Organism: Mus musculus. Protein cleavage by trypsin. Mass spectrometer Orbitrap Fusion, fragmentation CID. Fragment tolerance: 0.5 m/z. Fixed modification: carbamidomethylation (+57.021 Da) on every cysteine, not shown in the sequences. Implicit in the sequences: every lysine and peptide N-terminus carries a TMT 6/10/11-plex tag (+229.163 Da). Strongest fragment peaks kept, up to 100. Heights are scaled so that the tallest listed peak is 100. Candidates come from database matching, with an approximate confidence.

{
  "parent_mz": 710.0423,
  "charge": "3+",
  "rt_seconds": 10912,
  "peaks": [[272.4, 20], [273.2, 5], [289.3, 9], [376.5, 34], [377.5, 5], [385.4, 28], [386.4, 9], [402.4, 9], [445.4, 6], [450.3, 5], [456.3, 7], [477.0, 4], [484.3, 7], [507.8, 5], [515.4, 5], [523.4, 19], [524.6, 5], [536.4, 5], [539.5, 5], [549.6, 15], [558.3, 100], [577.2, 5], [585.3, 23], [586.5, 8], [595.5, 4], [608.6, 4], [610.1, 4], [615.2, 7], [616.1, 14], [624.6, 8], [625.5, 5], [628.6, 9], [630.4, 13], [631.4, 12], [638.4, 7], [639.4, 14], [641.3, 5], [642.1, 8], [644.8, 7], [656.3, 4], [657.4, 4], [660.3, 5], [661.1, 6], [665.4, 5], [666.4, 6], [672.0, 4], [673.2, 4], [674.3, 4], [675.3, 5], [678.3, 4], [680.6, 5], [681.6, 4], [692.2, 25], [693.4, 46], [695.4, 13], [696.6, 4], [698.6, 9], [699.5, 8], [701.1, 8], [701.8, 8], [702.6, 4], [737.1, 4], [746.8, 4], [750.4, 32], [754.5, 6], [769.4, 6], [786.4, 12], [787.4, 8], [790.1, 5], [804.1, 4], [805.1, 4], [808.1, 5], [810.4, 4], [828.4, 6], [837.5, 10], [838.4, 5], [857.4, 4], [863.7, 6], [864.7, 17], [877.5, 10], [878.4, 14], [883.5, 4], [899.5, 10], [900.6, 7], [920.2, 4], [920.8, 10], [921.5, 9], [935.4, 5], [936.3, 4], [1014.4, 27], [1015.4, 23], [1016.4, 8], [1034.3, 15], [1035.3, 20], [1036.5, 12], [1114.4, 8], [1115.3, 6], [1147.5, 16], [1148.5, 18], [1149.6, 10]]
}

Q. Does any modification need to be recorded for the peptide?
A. No modification to report.

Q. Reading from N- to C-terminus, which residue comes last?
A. R (arginine).

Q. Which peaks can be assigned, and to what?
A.
y2	289.3
y3	402.4
y4	515.4
y9 2+	558.3
y5	630.4
b3	639.4
b9 2+	693.4
b4	786.4
b4 13C	787.4
y7	857.4
b5	899.5
b5 13C	900.6
b13 2+	920.8
b6	1014.4

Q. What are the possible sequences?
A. YVFFLDPCNLDLINR, 0.99